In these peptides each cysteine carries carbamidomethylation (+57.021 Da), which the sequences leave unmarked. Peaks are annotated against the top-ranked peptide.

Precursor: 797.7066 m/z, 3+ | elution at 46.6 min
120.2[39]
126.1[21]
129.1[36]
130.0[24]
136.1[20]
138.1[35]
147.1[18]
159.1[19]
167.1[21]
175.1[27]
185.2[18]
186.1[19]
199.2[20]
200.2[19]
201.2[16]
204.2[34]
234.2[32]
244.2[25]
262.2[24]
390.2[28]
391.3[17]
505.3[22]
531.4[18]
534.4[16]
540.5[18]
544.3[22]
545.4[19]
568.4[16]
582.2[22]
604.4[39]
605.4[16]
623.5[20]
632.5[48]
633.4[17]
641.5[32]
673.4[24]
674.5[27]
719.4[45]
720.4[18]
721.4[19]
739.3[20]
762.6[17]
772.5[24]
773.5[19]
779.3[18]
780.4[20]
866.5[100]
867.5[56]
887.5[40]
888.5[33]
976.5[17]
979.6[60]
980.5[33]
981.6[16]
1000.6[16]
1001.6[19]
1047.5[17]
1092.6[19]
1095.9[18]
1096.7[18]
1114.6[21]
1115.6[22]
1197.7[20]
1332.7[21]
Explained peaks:
Imm-F: 120.2
y1: 175.1
y2-H2O or b5²⁺: 244.2
y2: 262.2
y3: 390.2
y4: 505.3
b11-H2O²⁺: 540.5
y5: 604.4
y5+i: 605.4
b13-H2O²⁺: 641.5
y6: 719.4
y6+i: 720.4
b7-H2O: 721.4
b7: 739.3
y7: 866.5
y7+i: 867.5
y8: 979.6
y8+i: 980.5
b19²⁺: 1001.6
y9: 1092.6
Proposed sequence: EAQASHDPSSSTTLIFDVDQSR
Estimated confidence: 0.99
Formula: C99H155N29O40 | Error: -0.3 ppm | Explained intensity: 40% | Cleavages seen: 10 of 21 | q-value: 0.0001

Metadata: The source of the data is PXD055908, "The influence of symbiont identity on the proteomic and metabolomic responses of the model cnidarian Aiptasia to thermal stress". The sample originates from Exaiptasia diaphana. Proteins were digested with trypsin. The mass spectrometer used was Orbitrap Fusion Lumos, with HCD as the fragmentation method. Fragment tolerance: 0.5 m/z.